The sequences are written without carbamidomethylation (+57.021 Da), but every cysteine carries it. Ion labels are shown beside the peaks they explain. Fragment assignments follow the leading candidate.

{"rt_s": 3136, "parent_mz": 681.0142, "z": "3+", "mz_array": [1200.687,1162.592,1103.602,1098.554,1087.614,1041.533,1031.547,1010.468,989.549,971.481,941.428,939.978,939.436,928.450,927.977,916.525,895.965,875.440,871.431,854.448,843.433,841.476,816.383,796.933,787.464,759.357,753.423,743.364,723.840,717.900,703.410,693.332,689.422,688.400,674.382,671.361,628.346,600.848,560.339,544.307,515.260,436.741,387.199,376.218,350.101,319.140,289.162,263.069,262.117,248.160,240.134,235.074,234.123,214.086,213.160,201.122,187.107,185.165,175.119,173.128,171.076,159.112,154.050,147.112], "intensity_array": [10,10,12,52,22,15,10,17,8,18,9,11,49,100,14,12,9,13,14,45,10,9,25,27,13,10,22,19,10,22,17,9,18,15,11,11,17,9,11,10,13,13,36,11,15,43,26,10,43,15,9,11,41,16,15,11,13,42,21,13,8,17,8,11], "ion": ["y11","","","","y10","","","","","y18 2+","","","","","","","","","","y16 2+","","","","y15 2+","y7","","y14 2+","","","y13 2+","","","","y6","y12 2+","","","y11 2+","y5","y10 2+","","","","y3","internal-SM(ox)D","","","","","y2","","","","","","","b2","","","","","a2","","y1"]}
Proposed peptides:
  VSM(ox)DSASFLGDKVQAIQTK, high
Modified residues: oxidation on M3
Monoisotopic mass: 2040.0198 Da
Precursor error: +0.5 ppm
Bond coverage: 15 of 18
Another precursor seems to contribute: NFGIGQDIQPDR (2+), giving 175.119 (y1) | 262.117 (b2) | 319.140 (b3) | 387.199 (y3) | 743.364 (y6) | 928.450 (y8) | 1041.533 (y9) | 1098.554 (y10)

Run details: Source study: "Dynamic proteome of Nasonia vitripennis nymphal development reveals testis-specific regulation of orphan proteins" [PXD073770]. Sample species: Nasonia vitripennis. The proteins had been digested by trypsin. Measurements were performed with Q Exactive HF as the instrument.